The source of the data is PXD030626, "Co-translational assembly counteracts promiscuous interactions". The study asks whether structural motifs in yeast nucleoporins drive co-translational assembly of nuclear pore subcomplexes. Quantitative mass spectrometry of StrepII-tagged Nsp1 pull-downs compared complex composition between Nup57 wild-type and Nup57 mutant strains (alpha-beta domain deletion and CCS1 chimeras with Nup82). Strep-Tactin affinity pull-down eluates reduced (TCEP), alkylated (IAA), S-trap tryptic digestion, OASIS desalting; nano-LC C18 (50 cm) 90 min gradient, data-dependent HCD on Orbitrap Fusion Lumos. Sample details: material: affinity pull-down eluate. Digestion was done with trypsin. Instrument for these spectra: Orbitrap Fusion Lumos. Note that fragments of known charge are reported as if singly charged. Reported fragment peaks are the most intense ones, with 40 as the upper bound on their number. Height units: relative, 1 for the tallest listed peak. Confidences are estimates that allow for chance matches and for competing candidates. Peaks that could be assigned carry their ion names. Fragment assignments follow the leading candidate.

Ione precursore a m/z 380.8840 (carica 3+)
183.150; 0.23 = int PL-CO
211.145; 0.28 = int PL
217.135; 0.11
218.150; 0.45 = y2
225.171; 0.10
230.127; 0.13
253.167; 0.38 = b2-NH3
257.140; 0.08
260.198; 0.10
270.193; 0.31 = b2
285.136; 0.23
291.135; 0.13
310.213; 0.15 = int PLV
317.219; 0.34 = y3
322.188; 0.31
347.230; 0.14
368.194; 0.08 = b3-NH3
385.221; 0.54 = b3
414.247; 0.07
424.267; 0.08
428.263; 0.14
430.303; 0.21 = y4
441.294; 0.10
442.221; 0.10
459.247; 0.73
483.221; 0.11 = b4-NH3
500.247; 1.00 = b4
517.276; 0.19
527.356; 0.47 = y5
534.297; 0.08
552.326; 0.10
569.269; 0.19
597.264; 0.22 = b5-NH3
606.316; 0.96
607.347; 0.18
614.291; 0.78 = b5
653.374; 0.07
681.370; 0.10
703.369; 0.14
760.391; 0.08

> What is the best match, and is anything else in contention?
1. RLDDNPLVAK, probability 99%